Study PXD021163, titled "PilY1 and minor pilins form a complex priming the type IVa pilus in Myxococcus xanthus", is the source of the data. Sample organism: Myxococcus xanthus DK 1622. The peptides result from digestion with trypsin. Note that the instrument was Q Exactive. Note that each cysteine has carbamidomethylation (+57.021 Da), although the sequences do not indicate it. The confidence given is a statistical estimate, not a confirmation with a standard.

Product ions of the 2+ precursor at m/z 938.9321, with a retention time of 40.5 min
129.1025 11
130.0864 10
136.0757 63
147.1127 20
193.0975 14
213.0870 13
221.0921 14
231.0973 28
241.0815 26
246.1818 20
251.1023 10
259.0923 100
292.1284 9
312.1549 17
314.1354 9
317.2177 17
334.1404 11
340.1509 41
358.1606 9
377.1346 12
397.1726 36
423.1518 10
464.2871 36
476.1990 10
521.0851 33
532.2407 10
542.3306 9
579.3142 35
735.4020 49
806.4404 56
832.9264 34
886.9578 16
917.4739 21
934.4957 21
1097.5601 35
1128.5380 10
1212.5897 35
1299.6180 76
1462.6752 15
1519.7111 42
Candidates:
- EEVGYSDYQAGVDFAVK | 99%
Mods: none | Mass error: -1.6 ppm | Share of listed intensity explained: 83% | Bond coverage: 14 of 16 | Protein: Treponemal membrane protein B-like protein (MXAN_5193, Q1D1X7) | Protein's organism: Myxococcus xanthus
Peak identities: 147.11 y1; 246.18 y2; 317.22 y3; 464.29 y4; 579.31 y5; 735.40 y7; 806.44 y8; 934.50 y9; 1097.56 y10; 1212.59 y11; 1299.62 y12; 1462.68 y13; 1519.71 y14; 259.09 b2; 358.16 b3; 129.10 y1-H2O; 130.09 y1-NH3; 917.47 y9-NH3; 241.08 b2-H2O; 340.15 b3-H2O; 397.17 b4-H2O; 231.10 a2; 193.10 internal GY-CO; 221.09 internal GY; 251.10 internal YS; 292.13 internal YQ; 334.14 internal DFA; 423.15 internal GYSD; 136.08 imm Y